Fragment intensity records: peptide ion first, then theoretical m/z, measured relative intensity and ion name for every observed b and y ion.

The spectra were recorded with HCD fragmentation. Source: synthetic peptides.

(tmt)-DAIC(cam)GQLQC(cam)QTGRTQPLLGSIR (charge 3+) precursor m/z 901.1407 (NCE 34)
1179.112 (100) [y21++] | 175.119 (96) [y1+] | 345.197 (94) [b1+] |
529.318 (84) [b3+] | 874.429 (81) [b6+] | 416.234 (80) [b2+] |
1087.052 (71) [y19++] | 755.477 (57) [y7+] | 973.972 (54) [b15++] |
689.349 (40) [b4+] | 432.257 (38) [y4+] | 987.513 (37) [b7+] |
1007.037 (34) [y18++] | 1143.594 (32) [y20++] | 1079.041 (31) [b17++] |
984.584 (29) [y9+] | 1207.609 (25) [b20++] | 746.370 (21) [b5+] |
1264.152 (21) [b21++] | 1115.572 (19) [b8+] | 883.536 (16) [y8+] |
914.497 (16) [y16++] | 1135.583 (16) [b18++] | 288.203 (15) [y2+] |
545.341 (15) [y5+] | 857.954 (14) [y15++] | 859.419 (14) [b13++] |
599.357 (11) [y11++] | 793.925 (11) [y14++] | 713.910 (10) [y13++] |
909.943 (9) [b14++] | 978.526 (9) [y17++] | 375.235 (8) [y3+] |
1275.602 (6) [b9+] | 378.242 (5) [y7++] | 649.881 (5) [y12++] |
1022.499 (5) [b16++] | 570.846 (4) [y10++] | 658.425 (4) [y6+]

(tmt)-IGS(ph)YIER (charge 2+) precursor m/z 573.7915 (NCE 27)
175.119 (100) [y1+] | 580.309 (68) [y4+] | 304.162 (51) [y2+] |
843.422 (25) [b5+] | 343.254 (23) [b1+] | 972.464 (22) [b6+] |
417.246 (14) [y3+]

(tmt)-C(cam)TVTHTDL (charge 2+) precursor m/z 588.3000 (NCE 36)
691.365 (100) [b4+] | 522.753 (55) [b7++] | 590.317 (51) [b3+] |
414.715 (40) [b5++] | 465.239 (29) [b6++] | 491.249 (21) [b2+] |
390.201 (9) [b1+] | 247.129 (6) [y2+] | 485.235 (6) [y4+] |
828.424 (6) [b5+] | 132.102 (3) [y1+] | 348.177 (3) [y3+]

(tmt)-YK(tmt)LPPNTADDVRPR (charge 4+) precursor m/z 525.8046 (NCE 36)
264.174 (100) [y4++] | 432.291 (35) [b3++] | 787.435 (26) [b10++] |
321.688 (14) [y5++] | 586.366 (14) [b6++] | 375.749 (12) [b2++] |
619.318 (9) [y11++] | 272.172 (8) [y2+] | 729.922 (8) [b9++] |
863.576 (7) [b3+] | 175.119 (6) [y1+] | 636.889 (6) [b7++] |
570.791 (5) [y10++] | 750.491 (5) [b2+] | 480.818 (3) [b4++] |
527.341 (3) [y4+] | 642.368 (3) [y5+] | 642.700 (3) [b13+++] |
393.234 (2) [b1+] | 672.408 (2) [b8++] | 757.395 (2) [y6+] |
828.432 (2) [y7+] | 1140.576 (2) [y10+] | 214.640 (1) [y3++] |
379.201 (1) [y6++] | 465.244 (1) [y8++] | 569.995 (1) [y13+++] |
675.860 (1) [y12++] | 1237.628 (1) [y11+]

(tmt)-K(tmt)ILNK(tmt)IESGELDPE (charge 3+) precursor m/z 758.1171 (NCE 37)
245.113 (100) [y2+] | 1014.619 (39) [b12++] | 900.564 (29) [b10++] |
764.016 (12) [b7++] | 642.952 (9) [b5++] | 360.140 (8) [y3+] |
699.494 (8) [b6++] | 587.428 (7) [b1+] | 836.042 (6) [b9++] |
957.106 (6) [b11++] | 350.760 (4) [b2++] | 700.512 (4) [b2+] |
807.531 (4) [b8++] | 148.060 (3) [y1+] | 294.218 (3) [b1++] |
407.302 (3) [b3++] | 464.323 (2) [b4++] | 813.596 (2) [b3+]

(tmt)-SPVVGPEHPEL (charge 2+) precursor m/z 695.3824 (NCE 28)
358.197 (100) [y3+] | 516.787 (78) [b8++] | 1032.568 (65) [b8+] |
895.509 (50) [b7+] | 629.835 (35) [b10++] | 612.392 (28) [b4+] |
317.202 (23) [b1+] | 669.413 (21) [b5+] | 513.323 (15) [b3+] |
495.256 (13) [y4+] | 565.314 (8) [b9++] | 877.441 (8) [y8+] |
1073.563 (7) [y10+] | 778.373 (6) [y7+] | 261.145 (3) [y2+]

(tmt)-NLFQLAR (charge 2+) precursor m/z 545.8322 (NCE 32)
732.424 (100) [b4+] | 175.119 (98) [y1+] | 845.508 (62) [b5+] |
916.545 (54) [b6+] | 604.366 (45) [b3+] | 457.297 (42) [b2+] |
344.213 (30) [b1+] | 747.451 (27) [y6+] | 634.367 (25) [y5+] |
487.299 (7) [y4+] | 246.156 (6) [y2+] | 359.240 (5) [y3+]

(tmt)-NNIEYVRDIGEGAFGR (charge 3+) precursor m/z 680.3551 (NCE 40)
700.383 (100) [b4+] | 458.256 (66) [b2+] | 806.416 (65) [y8+] |
175.119 (64) [y1+] | 507.267 (60) [y5+] | 693.331 (60) [y7+] |
863.446 (50) [b5+] | 795.410 (46) [b12++] | 921.442 (43) [y9+] |
571.340 (40) [b3+] | 617.325 (28) [b8++] | 670.341 (28) [y12++] |
830.928 (23) [b13++] | 344.213 (22) [b1+] | 766.899 (20) [b11++] |
702.378 (16) [b10++] | 932.973 (16) [b15++] | 962.514 (15) [b6+] |
232.140 (11) [y2+] | 848.426 (11) [y15++] | 636.310 (10) [y6+] |
559.811 (9) [b7++] | 791.405 (9) [y14++] | 379.209 (8) [y3+] |
450.246 (7) [y4+] | 734.863 (7) [y13++] | 588.810 (5) [y11++] |
539.275 (3) [y10++] | 673.867 (2) [b9++]

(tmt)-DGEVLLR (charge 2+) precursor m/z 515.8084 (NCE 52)
531.261 (100) [b3+] | 175.119 (73) [y1+] | 402.219 (19) [b2+] |
345.197 (17) [b1+] | 630.330 (15) [b4+] | 288.203 (7) [y2+] |
686.420 (7) [y6+] | 500.355 (6) [y4+] | 401.287 (3) [y3+] |
743.414 (1) [b5+]

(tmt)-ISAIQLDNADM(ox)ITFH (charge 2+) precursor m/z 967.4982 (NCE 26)
156.077 (100) [y1+] | 404.193 (47) [y3+] | 303.145 (45) [y2+] |
970.577 (33) [b7+] | 614.407 (30) [b4+] | 343.254 (29) [b1+] |
1270.684 (26) [b10+] | 742.466 (23) [b5+] | 664.312 (21) [y5+] |
1155.657 (17) [b9+] | 855.550 (15) [b6+] | 501.323 (14) [b3+] |
964.419 (12) [y8+] | 430.286 (9) [b2+] | 517.277 (6) [y4+] |
1417.719 (6) [b11+]